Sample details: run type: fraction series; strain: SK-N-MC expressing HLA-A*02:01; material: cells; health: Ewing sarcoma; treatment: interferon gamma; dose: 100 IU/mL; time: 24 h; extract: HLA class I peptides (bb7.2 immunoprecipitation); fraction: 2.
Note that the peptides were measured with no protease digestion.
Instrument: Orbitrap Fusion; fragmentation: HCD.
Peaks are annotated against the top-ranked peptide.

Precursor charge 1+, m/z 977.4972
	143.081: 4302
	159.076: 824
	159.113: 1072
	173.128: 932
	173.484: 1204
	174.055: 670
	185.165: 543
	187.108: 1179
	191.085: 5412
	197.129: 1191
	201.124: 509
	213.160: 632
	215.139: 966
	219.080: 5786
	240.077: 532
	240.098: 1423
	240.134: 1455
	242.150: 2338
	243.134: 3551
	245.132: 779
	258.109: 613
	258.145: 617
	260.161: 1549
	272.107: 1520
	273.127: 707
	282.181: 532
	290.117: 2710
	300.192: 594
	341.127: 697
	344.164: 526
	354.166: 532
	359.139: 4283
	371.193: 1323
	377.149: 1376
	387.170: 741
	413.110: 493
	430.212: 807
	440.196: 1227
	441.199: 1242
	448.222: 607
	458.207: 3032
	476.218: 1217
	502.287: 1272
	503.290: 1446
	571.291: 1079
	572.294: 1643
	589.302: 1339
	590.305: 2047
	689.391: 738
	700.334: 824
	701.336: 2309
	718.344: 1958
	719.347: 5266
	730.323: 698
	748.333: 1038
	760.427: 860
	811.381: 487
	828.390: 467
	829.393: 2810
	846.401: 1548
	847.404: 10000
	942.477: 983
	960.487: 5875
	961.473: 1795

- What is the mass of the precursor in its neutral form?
  976.490 Da, the result of (m/z minus 1.00728) times 1.

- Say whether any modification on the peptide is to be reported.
  No reportable modification.

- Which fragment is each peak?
  260.161 y2 +QL, 502.287 y4 +LE, 219.080 b2 +SM, 290.117 b3 +A, 377.149 b4 +S, 476.218 b5 +V, 589.302 b6 +L, 718.344 b7 +E, 846.401 b8 +Q, 242.150 y2-H2O, 371.193 y3-H2O, 359.139 b4-H2O, 458.207 b5-H2O, 571.291 b6-H2O, 700.334 b7-H2O, 828.390 b8-H2O, 191.085 a2, 448.222 a5, 240.134 ASV-H2O internal, 258.145 ASV internal, 282.181 SVL-H2O internal, 300.192 SVL internal

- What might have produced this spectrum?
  {"SMASVLEQL": 0.99}

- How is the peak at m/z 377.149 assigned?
  The signal at m/z 377.149 corresponds to b4, namely the first 4 residues (SMAS), charge 1+.

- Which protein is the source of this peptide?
  Clustered mitochondria protein homolog (CLUH, O75153), residues 1229 to 1237.

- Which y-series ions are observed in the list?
  y2 and y4.

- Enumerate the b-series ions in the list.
  b2, b3, b4, b5, b6, b7 and b8.